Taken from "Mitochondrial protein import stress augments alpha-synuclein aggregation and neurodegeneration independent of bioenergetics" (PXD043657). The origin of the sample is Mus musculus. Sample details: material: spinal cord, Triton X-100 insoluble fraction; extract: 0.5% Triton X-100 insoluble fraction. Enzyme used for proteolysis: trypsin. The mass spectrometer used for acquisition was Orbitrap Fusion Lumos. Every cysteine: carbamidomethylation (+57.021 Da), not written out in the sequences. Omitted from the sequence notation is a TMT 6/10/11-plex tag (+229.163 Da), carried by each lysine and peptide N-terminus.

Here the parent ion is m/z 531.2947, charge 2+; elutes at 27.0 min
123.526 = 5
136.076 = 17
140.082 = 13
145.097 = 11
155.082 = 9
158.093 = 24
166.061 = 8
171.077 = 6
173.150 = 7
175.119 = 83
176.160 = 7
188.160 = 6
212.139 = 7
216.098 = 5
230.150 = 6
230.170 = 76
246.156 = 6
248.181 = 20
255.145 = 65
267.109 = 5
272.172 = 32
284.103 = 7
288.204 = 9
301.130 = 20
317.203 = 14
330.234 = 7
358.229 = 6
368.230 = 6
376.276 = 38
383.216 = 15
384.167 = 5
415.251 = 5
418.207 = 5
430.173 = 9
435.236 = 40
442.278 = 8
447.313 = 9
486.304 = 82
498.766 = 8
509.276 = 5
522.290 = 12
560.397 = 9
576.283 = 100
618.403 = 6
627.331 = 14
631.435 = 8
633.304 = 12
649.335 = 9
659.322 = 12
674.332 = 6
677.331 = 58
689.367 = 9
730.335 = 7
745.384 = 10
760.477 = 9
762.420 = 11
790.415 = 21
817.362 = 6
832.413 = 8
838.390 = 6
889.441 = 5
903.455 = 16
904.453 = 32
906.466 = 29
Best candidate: SSGDTLPR
Assignment confidence: 0.99
PTMs: only the fixed ones
Molecular formula: C41[13C]4H77N12[15N]O16
Calculated monoisotopic mass: 1060.5716 Da
Mass error: +3.1 ppm
Matched intensity: 54%
Cleavages seen: 5 of 7
Taxon: Mus musculus
Assigned peaks: 158.09 -> y1-NH3+, 175.12 -> y1+, 230.17 -> intact tag, 255.15 -> y2-NH3+, 272.17 -> y2+, 317.20 -> b1+, 368.23 -> y3-NH3+, 486.30 -> y4+, 522.29 -> prec-H2O++, 576.28 -> b4+, 649.34 -> a5+, 659.32 -> b5-H2O+, 677.33 -> b5+, 745.38 -> y7+, 762.42 -> a6+, 790.42 -> b6+